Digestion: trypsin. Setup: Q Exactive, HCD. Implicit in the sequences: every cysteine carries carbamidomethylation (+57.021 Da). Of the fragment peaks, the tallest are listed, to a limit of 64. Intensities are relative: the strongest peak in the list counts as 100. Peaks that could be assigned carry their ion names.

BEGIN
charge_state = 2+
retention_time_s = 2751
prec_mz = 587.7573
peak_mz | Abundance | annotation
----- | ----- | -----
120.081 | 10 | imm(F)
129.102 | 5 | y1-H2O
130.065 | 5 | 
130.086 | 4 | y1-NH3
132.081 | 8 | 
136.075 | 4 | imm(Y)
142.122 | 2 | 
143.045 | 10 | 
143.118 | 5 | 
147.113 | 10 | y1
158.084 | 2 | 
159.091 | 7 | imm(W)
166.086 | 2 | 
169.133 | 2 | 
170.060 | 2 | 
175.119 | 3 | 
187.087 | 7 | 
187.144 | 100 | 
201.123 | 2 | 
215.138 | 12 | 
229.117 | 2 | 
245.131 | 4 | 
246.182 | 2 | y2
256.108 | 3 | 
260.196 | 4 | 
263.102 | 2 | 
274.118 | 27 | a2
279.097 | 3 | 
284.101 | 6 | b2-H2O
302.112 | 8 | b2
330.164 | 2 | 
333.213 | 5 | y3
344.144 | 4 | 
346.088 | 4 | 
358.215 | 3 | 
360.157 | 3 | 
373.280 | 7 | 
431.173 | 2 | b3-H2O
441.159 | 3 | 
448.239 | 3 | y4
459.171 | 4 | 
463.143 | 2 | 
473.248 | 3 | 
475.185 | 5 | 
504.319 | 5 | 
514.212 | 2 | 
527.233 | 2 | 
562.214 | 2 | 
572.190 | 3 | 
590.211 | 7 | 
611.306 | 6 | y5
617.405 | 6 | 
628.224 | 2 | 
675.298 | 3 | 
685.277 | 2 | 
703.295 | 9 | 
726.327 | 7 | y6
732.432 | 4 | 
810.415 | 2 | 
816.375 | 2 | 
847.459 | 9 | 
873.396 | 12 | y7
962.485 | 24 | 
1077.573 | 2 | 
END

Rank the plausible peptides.
DWFDYDSVK
Conf.: confident
Other possibilities: n/a